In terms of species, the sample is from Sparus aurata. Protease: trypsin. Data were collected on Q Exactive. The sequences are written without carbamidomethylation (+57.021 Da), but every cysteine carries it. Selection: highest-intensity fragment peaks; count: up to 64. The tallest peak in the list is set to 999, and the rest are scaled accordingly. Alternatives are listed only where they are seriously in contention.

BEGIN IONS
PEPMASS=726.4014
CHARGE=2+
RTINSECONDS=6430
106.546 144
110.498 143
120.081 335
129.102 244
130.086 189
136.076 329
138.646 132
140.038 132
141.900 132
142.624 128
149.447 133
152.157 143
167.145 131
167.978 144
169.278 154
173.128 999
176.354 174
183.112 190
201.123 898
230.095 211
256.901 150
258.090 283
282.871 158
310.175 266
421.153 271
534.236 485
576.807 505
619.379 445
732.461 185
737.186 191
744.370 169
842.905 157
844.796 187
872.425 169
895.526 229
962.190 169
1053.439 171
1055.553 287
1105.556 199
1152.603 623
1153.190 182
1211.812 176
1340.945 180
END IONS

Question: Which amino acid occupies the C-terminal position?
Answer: Lysine, i.e. K.

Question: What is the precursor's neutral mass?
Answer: It is 1450.788 Da, since (m/z − 1.00728) × 2 gives that value.

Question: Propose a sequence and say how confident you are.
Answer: TVVPCYLPIVYK 99%

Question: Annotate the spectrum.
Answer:
  173.128 a2
  201.123 b2
  1152.603 y9
  576.807 y9^2+
  534.236 int(PCYL)
  619.379 y5
  136.076 imm Y
  1055.553 y8
  258.090 int(PC)
  421.153 int(PCY)
  310.175 y2
  129.102 y1-H2O
  895.526 y7
  230.095 int(PC-CO)
  183.112 b2-H2O
  130.086 y1-NH3
  732.461 y6
  744.370 int(PCYLPI)

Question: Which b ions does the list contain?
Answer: b2.

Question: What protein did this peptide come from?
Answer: Oxygen-dependent coproporphyrinogen-III oxidase, mitochondrial (CPOX, A0A671YYS3), residues 362 to 373.